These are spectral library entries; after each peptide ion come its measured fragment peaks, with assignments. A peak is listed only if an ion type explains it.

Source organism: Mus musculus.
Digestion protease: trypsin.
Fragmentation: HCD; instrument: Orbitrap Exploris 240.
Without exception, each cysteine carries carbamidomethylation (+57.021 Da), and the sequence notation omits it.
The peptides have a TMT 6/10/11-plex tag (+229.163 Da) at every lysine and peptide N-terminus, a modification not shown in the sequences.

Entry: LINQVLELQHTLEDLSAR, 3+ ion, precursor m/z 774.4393
110.0711 (I=100) = imm H
175.1188 (I=36) = y1
197.1285 (I=13) = internal-TL-H2O
215.1384 (I=11) = internal-TL
230.1697 (I=57) = cleaved tag
243.1337 (I=13) = internal-LE
343.2539 (I=20) = b1
446.2713 (I=34) = y4
456.3374 (I=17) = b2
512.2631 (I=13) = y9-H2O(2+)
521.2682 (I=10) = y9(2+)
561.3010 (I=11) = y5
570.3817 (I=24) = b3
690.3418 (I=14) = y6
698.4390 (I=56) = b4
709.4235 (I=11) = b10(2+)
797.5077 (I=59) = b5
803.4240 (I=24) = y7
904.4721 (I=44) = y8
910.5878 (I=32) = b6
1039.6394 (I=38) = b7
1041.5302 (I=34) = y9
1152.7227 (I=12) = b8
1169.5894 (I=14) = y10
1282.6730 (I=13) = y11
Match confidence: confident, 99%